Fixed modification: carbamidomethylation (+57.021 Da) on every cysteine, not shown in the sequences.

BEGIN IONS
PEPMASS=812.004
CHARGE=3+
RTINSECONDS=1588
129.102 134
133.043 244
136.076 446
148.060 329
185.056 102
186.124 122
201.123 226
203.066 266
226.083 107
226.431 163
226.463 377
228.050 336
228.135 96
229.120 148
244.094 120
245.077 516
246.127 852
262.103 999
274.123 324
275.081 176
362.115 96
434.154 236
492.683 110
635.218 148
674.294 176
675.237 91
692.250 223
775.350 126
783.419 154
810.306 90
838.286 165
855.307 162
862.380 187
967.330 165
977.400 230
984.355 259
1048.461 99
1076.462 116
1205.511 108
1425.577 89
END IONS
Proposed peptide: CICNSGYEVDSTGKNCVDINE (0.90)
Calculated monoisotopic mass: 2432.9883 Da
Explained intensity: 70%
Protein: Fibrillin-1 (FBN1, P35555)
Taxon: Homo sapiens
Neutral mass: 2432.990 Da
Residues whose order the peaks leave open: C1-I2, N4-G6, V9-T12, G13-I19
Peak identities: 133.043 (a1); 136.076 (Imm-Y); 148.060 (y1); 185.056 (int(DS-18)); 186.124 (int(GK)); 201.123 (int(EV-28)); 203.066 (int(DS)); 228.135 (int(IN)); 229.120 (int(EV)); 244.094 (y2-18); 245.077 (y2-17); 246.127 (a2); 262.103 (y2); 274.123 (b2); 275.081 (int(CN)); 362.115 (int(CNS)); 434.154 (b3); 692.250 (b6); 838.286 (b7-17); 855.307 (b7); 967.330 (b8-17); 984.355 (b8); 1048.461 (y9)

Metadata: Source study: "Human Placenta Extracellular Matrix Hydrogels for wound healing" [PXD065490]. Species sampled: Homo sapiens. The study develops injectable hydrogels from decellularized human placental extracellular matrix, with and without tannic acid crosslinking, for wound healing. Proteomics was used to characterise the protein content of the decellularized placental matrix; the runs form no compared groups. Sample details: material: decellularized placental extracellular matrix. Digestion was done with trypsin. Mass spectrometer used: Orbitrap Exploris 480.